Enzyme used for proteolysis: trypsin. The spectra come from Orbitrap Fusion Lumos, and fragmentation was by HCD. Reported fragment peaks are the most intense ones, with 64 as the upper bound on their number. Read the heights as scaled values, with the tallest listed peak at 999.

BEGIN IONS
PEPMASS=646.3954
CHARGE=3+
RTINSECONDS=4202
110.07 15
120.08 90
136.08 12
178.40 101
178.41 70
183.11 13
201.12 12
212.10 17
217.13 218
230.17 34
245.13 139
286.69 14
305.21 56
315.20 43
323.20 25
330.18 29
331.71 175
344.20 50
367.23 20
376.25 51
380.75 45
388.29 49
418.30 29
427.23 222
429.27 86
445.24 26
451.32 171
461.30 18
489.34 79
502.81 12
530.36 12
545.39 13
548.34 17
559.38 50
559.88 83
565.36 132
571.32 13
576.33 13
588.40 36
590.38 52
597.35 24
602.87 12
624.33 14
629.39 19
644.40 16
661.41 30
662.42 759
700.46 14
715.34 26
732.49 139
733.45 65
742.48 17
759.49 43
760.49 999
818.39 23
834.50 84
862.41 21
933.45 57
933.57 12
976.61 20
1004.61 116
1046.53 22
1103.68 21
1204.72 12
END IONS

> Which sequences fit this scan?
[TMTpro]-ALTGLPFVTAPNK[TMTpro], 0.99

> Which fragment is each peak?
120.08 imm F, 183.11 internal VT-H2O, 201.12 internal VT, 212.10 internal PN, 217.13 internal PF-CO, 245.13 internal PF, 305.21 cleaved tag, 323.20 y(3)-NH3^2+, 331.71 y(3)^2+, 344.20 internal PFV, 367.23 y(4)^2+, 376.25 b(1), 445.24 internal PFVT, 451.32 y(1), 489.34 b(2), 548.34 y(2)-NH3, 565.36 y(2), 590.38 b(3), 629.39 b(4)-H2O, 644.40 y(3)-H2O, 662.42 y(3), 732.49 a(5), 733.45 y(4), 742.48 b(5)-H2O, 760.49 b(5), 834.50 y(5), 933.57 y(6), 976.61 a(7), 1004.61 b(7), 1103.68 b(8), 1204.72 b(9)

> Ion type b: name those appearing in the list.
b1, b2, b3, b5, b7, b8 and b9.

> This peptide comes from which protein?
Fumarate hydratase, mitochondrial (FH, P07954), residues 299 to 311.